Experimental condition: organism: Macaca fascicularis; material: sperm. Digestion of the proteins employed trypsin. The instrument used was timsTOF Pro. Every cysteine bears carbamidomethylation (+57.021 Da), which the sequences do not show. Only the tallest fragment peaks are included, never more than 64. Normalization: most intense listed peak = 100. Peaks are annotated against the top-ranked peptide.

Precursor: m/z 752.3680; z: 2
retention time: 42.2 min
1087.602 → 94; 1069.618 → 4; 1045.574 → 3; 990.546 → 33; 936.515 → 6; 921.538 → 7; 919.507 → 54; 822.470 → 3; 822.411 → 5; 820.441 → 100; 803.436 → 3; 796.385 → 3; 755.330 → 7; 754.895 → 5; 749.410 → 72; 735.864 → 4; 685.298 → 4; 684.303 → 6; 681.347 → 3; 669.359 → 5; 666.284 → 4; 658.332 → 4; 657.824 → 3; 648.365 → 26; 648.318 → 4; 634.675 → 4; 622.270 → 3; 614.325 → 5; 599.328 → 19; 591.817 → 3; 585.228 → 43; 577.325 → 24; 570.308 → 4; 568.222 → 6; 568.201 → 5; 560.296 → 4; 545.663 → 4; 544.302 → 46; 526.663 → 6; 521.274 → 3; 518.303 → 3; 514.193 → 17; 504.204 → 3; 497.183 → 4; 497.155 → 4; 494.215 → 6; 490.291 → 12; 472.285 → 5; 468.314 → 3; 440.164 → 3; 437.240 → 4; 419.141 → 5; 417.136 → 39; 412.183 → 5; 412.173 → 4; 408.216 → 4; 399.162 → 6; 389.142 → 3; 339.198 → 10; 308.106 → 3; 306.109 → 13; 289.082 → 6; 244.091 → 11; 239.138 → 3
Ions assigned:
mz,ion
490.291,y4+
577.325,y5+ +S
648.365,y6+ +A
749.410,y7+ +T
820.441,y8+ +A
919.507,y9+ +V
990.546,y10+ +A
1087.602,y11+ +P
544.302,y11++
289.082,b2+ +[Acetyl]-MD
417.136,b3+ +Q
514.193,b4+ +P
585.228,b5+ +A
684.303,b6+ +V
755.330,b7+ +A
472.285,y4-H2O+
560.296,y5-NH3+
599.328,y12-H2O++
497.155,b4-NH3+
568.201,b5-NH3+
666.284,b6-H2O+
389.142,a3+
244.091,DQ internal
339.198,PAVA internal
Suggested sequence: [Acetyl]-MDQPAVATASTTLR
Posterior probability: 0.99
PTMs: acetylation on the N-terminus
Monoisotopic mass: 1502.7399 Da
Precursor error: -12.3 ppm
Matched intensity: 79%
Bond coverage: 9 of 13
Residues the ladder does not order: M1-D2, T11-R14